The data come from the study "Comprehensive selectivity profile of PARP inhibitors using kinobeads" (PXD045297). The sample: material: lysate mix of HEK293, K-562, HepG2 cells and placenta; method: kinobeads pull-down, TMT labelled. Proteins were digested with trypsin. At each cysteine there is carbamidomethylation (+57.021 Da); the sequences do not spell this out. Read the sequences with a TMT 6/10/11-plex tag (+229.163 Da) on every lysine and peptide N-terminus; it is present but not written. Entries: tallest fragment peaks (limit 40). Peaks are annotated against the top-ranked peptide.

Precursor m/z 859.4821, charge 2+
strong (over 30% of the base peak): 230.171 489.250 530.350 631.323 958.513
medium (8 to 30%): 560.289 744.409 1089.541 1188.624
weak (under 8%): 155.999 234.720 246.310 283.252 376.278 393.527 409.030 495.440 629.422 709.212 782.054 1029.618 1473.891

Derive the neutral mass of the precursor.
The m/z less the proton mass (1.00728), all multiplied by 2, is 1716.950 Da.

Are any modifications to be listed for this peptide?
Nope.

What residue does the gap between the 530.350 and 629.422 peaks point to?
The observed gap, 99.072, agrees with the residue mass of valine (V), 99.068.

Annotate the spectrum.
y1	376.278
y3	530.350
y4	629.422
b3	489.250
b4	560.289
b5	631.323
b6	744.409
b8	958.513
b9	1089.541
b10	1188.624
whole tag	230.171

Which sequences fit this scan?
- SGDAAIVDMVPGK (prob. 99%)

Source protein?
Elongation factor 1-alpha 1 (EEF1A1, P68104), residues 396 to 408; number of other genes with the same peptide: 1.

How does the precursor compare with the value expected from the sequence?
Theoretical m/z = 859.4816, thus error = +0.6 ppm.

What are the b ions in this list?
b3, b4, b5, b6, b8, b9 and b10.